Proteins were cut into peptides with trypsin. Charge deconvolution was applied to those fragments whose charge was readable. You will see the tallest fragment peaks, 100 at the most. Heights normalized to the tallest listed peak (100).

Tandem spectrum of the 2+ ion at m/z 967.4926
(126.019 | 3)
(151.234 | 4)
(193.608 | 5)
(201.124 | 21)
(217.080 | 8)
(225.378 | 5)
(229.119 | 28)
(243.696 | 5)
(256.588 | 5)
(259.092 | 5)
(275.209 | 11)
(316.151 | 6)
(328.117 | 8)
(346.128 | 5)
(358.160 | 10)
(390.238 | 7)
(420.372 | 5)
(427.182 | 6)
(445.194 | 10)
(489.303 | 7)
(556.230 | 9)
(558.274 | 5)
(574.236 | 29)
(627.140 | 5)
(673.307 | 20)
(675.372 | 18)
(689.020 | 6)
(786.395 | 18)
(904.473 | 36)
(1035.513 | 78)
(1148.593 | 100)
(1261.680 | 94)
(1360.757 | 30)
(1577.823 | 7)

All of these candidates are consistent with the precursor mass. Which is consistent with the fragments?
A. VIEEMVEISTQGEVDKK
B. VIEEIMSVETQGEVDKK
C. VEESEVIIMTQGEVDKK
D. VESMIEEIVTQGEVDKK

(C)
Matched b and y ions stand at 5 for A, 5 for B, 15 for C and 7 for D.

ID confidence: 99%
Peak annotations:
mz,ion
1148.593,y10
1261.680,y11
1035.513,y9
904.473,y8
1360.757,y12
574.236,b5
229.119,b2
201.124,a2
673.307,b6
786.395,b7
675.372,y6
275.209,y2
445.194,b4
358.160,b3
556.230,b5-H2O
217.080,int ES
390.238,y3
489.303,y4
316.151,int SEV
427.182,b4-H2O
259.092,int EE